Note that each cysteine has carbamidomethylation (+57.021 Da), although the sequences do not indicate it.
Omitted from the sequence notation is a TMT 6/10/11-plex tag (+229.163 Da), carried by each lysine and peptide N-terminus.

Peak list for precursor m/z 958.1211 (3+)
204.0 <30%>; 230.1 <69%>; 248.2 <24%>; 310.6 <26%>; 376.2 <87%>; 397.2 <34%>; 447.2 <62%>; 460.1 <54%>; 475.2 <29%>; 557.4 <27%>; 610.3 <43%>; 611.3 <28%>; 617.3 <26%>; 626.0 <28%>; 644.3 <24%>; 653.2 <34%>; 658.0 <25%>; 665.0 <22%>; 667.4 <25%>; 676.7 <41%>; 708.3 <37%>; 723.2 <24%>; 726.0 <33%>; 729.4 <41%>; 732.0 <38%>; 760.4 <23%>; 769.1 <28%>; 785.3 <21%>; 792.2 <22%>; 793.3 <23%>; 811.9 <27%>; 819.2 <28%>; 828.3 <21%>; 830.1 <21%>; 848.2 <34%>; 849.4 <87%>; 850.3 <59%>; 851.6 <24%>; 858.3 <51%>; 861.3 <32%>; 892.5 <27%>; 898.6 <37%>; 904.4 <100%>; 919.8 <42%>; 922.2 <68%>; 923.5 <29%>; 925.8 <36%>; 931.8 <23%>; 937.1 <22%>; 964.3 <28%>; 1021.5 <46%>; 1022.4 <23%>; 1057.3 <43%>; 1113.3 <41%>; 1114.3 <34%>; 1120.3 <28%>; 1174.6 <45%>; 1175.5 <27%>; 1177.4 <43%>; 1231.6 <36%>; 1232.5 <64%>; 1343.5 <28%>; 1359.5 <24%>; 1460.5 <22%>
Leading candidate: DDGM(ox)EEVVGHTQGPLDGS(ph)LYAK
How sure: 98%
Mods: oxidation on M4 and phosphorylation on S18
Elemental formula: C114[13C]8H193N28[15N]2O45PS
Theoretical neutral mass: 2871.3404 Da
Precursor error: +0.4 ppm
Matched intensity: 37%
Backbone bonds with an ion: 12 of 21
Precursor neutral mass: 2871.341 Da
Order not shown by the fragments: D1-D2, G3-E5, Q12-P14, L15-L19
Labelled peaks: 376.2 [y1+ +K], 447.2 [y2+ +A], 610.3 [y3+ +Y], 1175.5 [y8+], 729.4 [y11++ +QGP], 848.2 [y13++ +HT], 460.1 [b2+ +DD], 793.3 [b5+ +GM(ox)E], 922.2 [b6+ +E], 1021.5 [b7+ +V], 1120.3 [b8+ +V], 1177.4 [b9+ +G], 658.0 [b10++ +H], 708.3 [b11++ +T], 1174.6 [y9-H3PO4+], 1231.6 [y10-H3PO4+], 828.3 [y14-H3PO4++], 849.4 [b14++ or y6-H3PO4+], 925.8 [precursor-H3PO4+++], 1022.4 [b7+ 13C]

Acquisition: The sample was prepared from Homo sapiens. Sample conditions: material: liver biopsy; clinical group: chronic hepatitis C virus infection; treatment: before and after direct-acting antiviral therapy mixed in TMT plex. Instrument used: Orbitrap Fusion. Low-resolution MS/MS; allow 0.5 m/z on fragment masses.